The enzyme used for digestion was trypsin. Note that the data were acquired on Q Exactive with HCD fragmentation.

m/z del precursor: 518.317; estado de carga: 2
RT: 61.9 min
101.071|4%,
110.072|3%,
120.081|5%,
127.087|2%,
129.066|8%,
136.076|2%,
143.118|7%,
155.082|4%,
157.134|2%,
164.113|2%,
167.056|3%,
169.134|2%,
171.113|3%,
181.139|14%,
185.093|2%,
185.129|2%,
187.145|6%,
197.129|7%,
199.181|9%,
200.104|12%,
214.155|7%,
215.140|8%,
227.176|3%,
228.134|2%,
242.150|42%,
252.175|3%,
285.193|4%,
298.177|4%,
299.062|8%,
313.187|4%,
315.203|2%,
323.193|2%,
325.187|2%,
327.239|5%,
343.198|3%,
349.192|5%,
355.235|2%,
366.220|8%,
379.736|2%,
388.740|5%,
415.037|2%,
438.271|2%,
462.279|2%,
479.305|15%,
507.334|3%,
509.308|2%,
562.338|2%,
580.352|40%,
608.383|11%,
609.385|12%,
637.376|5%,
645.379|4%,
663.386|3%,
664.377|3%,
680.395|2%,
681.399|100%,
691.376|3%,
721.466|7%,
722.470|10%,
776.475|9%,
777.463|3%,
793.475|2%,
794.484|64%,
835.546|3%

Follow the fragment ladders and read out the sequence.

The precursor's neutral mass is 1034.619 Da, given m/z 518.317 and charge 2+.

For the y series, read from the C-terminus and start from water plus a proton (19.018):
y1 181.139: +162.121 = R(+6.02)
y2 252.175: +71.036 = A
y3 366.220: +114.045 = N
y4 479.305: +113.085 = L/I
y5 580.352: +101.047 = T
y6 681.399: +101.047 = T
y7 794.484: +113.085 = L/I
Last y ion to MH+: 241.14 = a gap that fits L/I + Q (order open)

b fragments, read from the N-terminus, starting with one proton (1.007):
b(n) 129.066: +128.059 = a gap that fits Q, or A + G (order open)
b(n) 242.150: +113.084 = L/I
b(n) 355.235: +113.085 = L/I

Result: <gap 128.059>LLTTLNAR(+6.02), incomplete where a mass is shown. Mass does not tell L from I, so L stands for either.

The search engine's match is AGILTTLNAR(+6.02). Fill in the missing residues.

The gap of 128.059 is AG, calculated 128.059.
The peptide's calculated mass is 1034.618 Da.

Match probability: 99%
Annotation: y1 (181.139), y2 (252.175), y3 (366.220), y4 (479.305), y5 (580.352), y6 (681.399), y7 (794.484), b2 (129.066), b3 (242.150), b4 (355.235), y1-NH3 (164.113), y3-NH3 (349.192), y4-NH3 (462.279), y5-H2O (562.338), y6-H2O (663.386), y6-NH3 (664.377), y7-H2O (776.475), y7-NH3 (777.463), y7-H2O^2 (388.740), b5-H2O (438.271), a2 (101.071), a3 (214.155), a4 (327.239), parent-H2O^2 (509.308), GI-CO internal (143.118), GI internal (171.113), LT-CO internal (187.145), LT-H2O internal (197.129), IL-CO internal (199.181), LT internal (215.140), IL internal (227.176), LN internal (228.134)